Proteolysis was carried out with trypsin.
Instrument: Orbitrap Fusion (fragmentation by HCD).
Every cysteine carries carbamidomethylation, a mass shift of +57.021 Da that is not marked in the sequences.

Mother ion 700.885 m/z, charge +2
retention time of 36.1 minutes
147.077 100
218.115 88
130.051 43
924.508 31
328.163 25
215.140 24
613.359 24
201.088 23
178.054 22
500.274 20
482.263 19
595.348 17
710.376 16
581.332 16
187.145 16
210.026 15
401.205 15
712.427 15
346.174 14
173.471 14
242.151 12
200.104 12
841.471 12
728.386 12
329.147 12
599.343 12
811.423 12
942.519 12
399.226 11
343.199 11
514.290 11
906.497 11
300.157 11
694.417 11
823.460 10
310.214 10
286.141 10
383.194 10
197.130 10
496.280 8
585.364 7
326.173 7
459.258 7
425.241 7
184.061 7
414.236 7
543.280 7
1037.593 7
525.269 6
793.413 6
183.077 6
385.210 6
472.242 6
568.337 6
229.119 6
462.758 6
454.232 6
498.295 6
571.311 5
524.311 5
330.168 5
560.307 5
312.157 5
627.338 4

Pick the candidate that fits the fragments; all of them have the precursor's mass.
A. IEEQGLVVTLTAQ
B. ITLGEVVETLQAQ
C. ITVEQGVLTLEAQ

Answer: B
Per candidate, the matched b and y ions number 2 for A, 11 for B and 4 for C.

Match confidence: confident, 99%
Peak annotations: 130.051 (y1-NH3); 147.077 (y1); 187.145 (a2); 197.130 (b2-H2O); 200.104 (y2-H2O); 201.088 (y2-NH3); 215.140 (b2); 218.115 (y2); 229.119 (int EV); 242.151 (int LQ); 286.141 (int GEV); 300.157 (int LGE); 310.214 (b3-H2O); 312.157 (int VET-H2O); 328.163 (y3-H2O); 329.147 (y3-NH3); 330.168 (int VET); 343.199 (int TLQ); 346.174 (y3); 385.210 (int GEVV); 399.226 (int LGEV); 401.205 (int TLGE); 414.236 (int TLQA); 459.258 (y4); 472.242 (int ETLQ); 496.280 (b5-H2O); 514.290 (b5); 543.280 (y5-NH3); 560.307 (y5); 585.364 (a6); 595.348 (b6-H2O); 613.359 (b6); 694.417 (b7-H2O); 712.427 (b7); 823.460 (b8-H2O); 841.471 (b8); 924.508 (b9-H2O); 942.519 (b9); 1037.593 (b10-H2O)